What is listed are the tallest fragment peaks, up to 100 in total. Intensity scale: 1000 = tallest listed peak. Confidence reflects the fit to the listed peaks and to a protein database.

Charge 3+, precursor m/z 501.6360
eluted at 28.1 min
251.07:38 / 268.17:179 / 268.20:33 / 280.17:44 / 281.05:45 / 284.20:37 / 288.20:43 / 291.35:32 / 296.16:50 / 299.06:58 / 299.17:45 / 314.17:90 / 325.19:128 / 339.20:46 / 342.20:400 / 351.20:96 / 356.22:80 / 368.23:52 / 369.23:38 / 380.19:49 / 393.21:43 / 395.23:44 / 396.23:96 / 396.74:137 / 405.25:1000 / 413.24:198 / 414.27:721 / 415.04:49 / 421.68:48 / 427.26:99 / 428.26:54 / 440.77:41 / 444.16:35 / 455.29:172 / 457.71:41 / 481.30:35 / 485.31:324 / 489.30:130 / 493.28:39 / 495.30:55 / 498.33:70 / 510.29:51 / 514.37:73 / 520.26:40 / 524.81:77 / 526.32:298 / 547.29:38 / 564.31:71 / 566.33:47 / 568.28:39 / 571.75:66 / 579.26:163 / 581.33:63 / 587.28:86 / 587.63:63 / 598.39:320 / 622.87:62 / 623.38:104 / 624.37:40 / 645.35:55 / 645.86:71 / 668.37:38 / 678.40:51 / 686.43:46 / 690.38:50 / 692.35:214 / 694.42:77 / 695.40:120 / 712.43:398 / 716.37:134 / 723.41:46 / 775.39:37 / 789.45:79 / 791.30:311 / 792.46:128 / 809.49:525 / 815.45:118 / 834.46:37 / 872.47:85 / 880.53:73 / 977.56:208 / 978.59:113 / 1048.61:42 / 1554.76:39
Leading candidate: VIEIAPAPNLAPAVK - 0.99
Theoretical neutral mass: 1501.8868 Da; Mass error: -0.4 ppm; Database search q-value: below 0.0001; Protein's organism: Myxococcus xanthus; Observed mass: 1501.886 Da; Stretches of unproven order: V1-E3, P12-K15
Peak annotations:
int PAV	268.17
int EIA-H2O	296.16
int NLA	299.17
int EIA	314.17
int PNL	325.19
int APAV	339.20
b3	342.20
int IEI	356.22
int PAPN	380.19
y8-NH3²⁺	396.74
y8²⁺	405.25
y4	414.27
int IEIA	427.26
y9²⁺	440.77
b4	455.29
y5	485.31
y10²⁺	489.30
a5	498.33
y11²⁺	524.81
b5	526.32
int PAPNLA	564.31
y6	598.39
b6	623.38
b7	694.42
y7-NH3	695.40
y7	712.43
y8-NH3	792.46
y8	809.49
y9	880.53
y10	977.56
y11	1048.61

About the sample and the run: Derived from Myxococcus xanthus DK 1622. Proteins were subjected to digestion with trypsin. Spectra were acquired by HCD fragmentation; the instrument was Orbitrap Exploris 480.